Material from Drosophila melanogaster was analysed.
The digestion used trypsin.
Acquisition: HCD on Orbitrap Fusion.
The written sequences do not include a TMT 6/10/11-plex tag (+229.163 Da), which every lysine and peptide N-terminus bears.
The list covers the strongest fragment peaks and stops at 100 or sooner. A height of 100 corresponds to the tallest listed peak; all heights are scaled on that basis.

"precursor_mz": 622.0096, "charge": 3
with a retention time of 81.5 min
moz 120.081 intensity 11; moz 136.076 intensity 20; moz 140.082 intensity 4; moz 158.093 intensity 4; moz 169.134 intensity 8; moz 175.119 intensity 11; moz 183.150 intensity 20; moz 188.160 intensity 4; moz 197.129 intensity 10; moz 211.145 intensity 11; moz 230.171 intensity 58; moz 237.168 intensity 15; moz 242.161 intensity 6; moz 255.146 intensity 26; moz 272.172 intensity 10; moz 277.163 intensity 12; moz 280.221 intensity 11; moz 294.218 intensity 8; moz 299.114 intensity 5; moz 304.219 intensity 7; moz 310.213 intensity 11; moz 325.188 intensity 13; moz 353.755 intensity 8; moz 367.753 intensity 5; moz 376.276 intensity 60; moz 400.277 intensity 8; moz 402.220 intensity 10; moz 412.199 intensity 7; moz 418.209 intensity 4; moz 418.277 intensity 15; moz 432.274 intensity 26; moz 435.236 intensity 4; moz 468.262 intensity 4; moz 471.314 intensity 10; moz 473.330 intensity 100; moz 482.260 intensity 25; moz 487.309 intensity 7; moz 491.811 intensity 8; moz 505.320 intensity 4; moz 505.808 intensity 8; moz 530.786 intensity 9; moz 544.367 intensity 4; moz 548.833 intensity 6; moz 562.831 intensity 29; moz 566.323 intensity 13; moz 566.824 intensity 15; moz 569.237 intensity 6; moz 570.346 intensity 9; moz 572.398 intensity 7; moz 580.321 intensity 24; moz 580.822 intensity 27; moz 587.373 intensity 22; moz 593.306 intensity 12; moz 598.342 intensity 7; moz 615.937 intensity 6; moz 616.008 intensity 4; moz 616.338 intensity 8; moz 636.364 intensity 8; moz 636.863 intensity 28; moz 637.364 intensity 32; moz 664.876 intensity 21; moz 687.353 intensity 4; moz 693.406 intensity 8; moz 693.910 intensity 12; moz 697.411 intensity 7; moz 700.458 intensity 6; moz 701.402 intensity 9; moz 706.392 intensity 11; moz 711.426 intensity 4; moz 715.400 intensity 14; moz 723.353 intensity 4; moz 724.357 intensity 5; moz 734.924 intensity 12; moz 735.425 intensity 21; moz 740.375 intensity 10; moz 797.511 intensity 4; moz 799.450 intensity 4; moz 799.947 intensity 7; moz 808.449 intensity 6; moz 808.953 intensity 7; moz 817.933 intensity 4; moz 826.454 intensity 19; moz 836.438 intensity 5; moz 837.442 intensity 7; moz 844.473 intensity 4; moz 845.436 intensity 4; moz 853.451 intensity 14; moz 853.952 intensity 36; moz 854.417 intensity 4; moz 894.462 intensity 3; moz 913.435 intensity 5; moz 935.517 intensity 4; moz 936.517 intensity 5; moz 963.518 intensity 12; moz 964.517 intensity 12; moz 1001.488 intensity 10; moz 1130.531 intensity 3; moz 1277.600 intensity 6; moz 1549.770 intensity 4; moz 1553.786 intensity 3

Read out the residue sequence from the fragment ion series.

Precursor m/z = 622.0096, charge = 3+, neutral mass = 1863.007 Da.

y series, C-terminal end first, starting from the mass of water plus a proton (19.018):
y1 175.119: +156.101 = R
y2 272.172: +97.053 = P
y3 435.236: +163.064 = Y
y5 593.306: +158.070 = possibly A + S, or G + T
y6 740.375: +147.069 = F
y7 854.417: +114.042 = N
y8 1001.488: +147.071 = F
y9 1130.531: +129.043 = E
y10 1277.600: +147.069 = F
End of the y ladder to MH+: 586.41 = K(+229.16) with the terminal +229.16

That gives KFEFNF<158.070>YPR; these steps do not settle the rest.

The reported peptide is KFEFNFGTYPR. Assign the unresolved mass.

The gap of 158.070 is GT, calculated 158.069.
Whole peptide: calculated 1863.008 Da, measured 1863.007.

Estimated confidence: 0.99
Ions assigned: [(175.12, "y1 +R"), (272.17, "y2 +P"), (435.24, "y3 +Y"), (593.31, "y5 +GT"), (740.38, "y6 +F"), (854.42, "y7 +N"), (1001.49, "y8 +F"), (1130.53, "y9 +E"), (1277.60, "y10 +F"), (294.22, "b1^2 +K"), (367.75, "b2^2 +F"), (432.27, "b3^2 +E"), (505.81, "b4^2 +F"), (562.83, "b5^2 +N"), (636.36, "b6^2 +F"), (664.88, "b7^2 +G"), (715.40, "b8^2 +T"), (158.09, "y1-NH3"), (255.15, "y2-NH3"), (418.21, "y3-NH3"), (723.35, "y6-NH3"), (706.39, "b8-H2O^2"), (616.01, "parent-H2O^3"), (616.34, "parent-NH3^3"), (120.08, "imm(F)"), (136.08, "imm(Y)"), (230.17, "tag ion")]